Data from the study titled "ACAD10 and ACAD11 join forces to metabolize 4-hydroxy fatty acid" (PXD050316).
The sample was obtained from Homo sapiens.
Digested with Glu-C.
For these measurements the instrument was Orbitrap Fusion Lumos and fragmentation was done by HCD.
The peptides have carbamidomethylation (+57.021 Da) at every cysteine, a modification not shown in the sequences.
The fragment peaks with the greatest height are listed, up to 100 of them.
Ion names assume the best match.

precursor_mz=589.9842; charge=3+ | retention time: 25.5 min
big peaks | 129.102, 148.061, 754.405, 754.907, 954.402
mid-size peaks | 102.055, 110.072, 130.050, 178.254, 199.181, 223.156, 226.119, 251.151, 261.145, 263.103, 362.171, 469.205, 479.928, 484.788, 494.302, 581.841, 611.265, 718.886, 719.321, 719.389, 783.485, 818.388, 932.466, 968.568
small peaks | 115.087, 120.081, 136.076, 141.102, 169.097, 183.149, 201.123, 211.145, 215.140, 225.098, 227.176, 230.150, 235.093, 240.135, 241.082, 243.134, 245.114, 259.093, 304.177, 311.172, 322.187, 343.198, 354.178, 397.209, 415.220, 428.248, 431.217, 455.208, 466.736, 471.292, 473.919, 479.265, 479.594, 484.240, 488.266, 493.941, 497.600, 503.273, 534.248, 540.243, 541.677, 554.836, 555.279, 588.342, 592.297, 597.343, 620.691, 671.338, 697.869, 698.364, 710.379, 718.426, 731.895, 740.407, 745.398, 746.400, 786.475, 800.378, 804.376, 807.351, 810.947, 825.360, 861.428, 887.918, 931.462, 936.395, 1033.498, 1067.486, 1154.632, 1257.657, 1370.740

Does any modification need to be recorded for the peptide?
The answer is no.

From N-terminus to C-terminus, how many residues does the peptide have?
15 residues.

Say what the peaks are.
y1: 148.061
y2: 261.145
y7: 800.378
b2: 251.151
b3: 322.187
b7 2+: 428.248
b8: 968.568
b8 2+: 484.788
b10 2+: 597.343
b12 2+: 718.886
b13 2+: 754.405
b14 2+: 810.947
y1-H2O: 130.050
y2-H2O: 243.134
b3-H2O: 304.177
b10-H2O 2+: 588.342
b12-NH3 2+: 710.379
b13-H2O 2+: 745.398
a2: 223.156
int. PQQ: 354.178
int. PQQD: 469.205
int. PQQDA: 540.243
Imm-E: 102.055
Imm-H: 110.072
Imm-Y: 136.076
b12 2+ M+1: 719.389
b13 2+ M+1: 754.907

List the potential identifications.
1. HLAKNKYIPQQDALE, very high

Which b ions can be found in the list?
b2, b3, b7, b8, b10, b12, b13 and b14.

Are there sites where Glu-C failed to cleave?
It has none.